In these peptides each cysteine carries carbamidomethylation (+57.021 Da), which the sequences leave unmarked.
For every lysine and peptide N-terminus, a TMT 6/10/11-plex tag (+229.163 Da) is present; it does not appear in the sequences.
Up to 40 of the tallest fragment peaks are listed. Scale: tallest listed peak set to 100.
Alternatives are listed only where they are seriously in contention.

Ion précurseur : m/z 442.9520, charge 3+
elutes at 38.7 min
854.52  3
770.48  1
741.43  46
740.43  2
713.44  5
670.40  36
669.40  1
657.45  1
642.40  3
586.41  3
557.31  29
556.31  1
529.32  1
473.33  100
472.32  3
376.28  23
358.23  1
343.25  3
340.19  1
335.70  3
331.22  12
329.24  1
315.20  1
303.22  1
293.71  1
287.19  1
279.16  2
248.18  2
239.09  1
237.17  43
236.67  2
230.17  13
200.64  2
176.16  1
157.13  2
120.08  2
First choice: TPELALPK
Match confidence: 0.99
Molecular formula: C56[13C]8H109N11[15N]2O16 | Explained intensity: 91% | Cleavages seen: 6 of 7 | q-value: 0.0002 | Protein's organism: Oceanidesulfovibrio marinus | Neutral mass: 1325.834 Da
Peak assignments: 230.17 [cleaved tag], 237.17 [y2++], 293.71 [y3++], 303.22 [a1], 331.22 [b1], 340.19 [internal-PEL], 376.28 [y1], 473.33 [y2], 529.32 [a3], 557.31 [b3], 586.41 [y3], 642.40 [a4], 657.45 [y4], 670.40 [b4], 713.44 [a5], 741.43 [b5], 854.52 [b6]

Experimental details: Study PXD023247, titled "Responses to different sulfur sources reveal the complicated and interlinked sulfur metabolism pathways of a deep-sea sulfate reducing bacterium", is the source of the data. Organism: Oceanidesulfovibrio marinus. The sample: run type: fraction series; strain: CS1; material: cells. The digestion used trypsin. Run on Q Exactive Plus, fragmented with HCD.